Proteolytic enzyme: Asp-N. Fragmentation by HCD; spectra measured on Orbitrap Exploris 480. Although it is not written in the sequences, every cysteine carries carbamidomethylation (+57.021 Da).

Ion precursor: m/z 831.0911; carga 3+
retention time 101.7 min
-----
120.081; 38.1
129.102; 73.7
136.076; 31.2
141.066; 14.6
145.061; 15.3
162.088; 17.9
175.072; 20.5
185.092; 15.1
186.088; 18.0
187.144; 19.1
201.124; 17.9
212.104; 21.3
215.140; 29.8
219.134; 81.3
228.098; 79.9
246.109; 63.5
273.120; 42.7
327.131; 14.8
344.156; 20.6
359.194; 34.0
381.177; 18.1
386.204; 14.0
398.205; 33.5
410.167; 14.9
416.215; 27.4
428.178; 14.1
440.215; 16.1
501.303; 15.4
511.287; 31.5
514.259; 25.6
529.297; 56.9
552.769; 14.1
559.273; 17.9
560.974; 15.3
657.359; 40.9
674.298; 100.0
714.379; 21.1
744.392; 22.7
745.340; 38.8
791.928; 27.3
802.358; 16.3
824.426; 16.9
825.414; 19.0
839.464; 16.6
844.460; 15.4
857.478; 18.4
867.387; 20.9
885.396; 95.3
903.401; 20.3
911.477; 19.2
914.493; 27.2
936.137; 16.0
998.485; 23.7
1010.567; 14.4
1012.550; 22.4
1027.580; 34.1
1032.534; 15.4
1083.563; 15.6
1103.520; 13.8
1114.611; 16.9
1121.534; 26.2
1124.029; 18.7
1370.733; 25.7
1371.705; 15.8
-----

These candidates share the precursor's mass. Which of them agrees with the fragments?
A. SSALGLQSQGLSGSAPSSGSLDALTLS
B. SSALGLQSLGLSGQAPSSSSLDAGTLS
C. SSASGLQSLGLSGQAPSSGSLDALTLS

SSALGLQSLGLSGQAPSSSSLDAGTLS, option B. For the b and y ions, the match counts are 8 for A, 14 for B and 3 for C.

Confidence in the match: secure, 99%
Annotation:
* 219.134 = y2
* 228.098 = b3-H2O
* 246.109 = b3
* 529.297 = b6
* 273.120 = int SGQ
* 657.359 = b7
* 1027.580 = b11
* 359.194 = b4
* 398.205 = b5-H2O
* 511.287 = b6-H2O
* 215.140 = int TL
* 416.215 = b5
* 914.493 = b10
* 1121.534 = y12
* 1370.733 = b15
* 744.392 = b8
* 344.156 = int SGQA
* 175.072 = b2
* 187.144 = int TL-CO
* 825.414 = precursor-NH3(3+)
* 857.478 = b9
* 186.088 = int GQ
* 559.273 = int PSSSSL
* 201.124 = y2-H2O
* 1114.611 = b12
* 839.464 = b9-H2O
* 501.303 = a6
* 145.061 = int SG
* 185.092 = int PS
* 386.204 = int GLQS
* 1103.520 = y12-H2O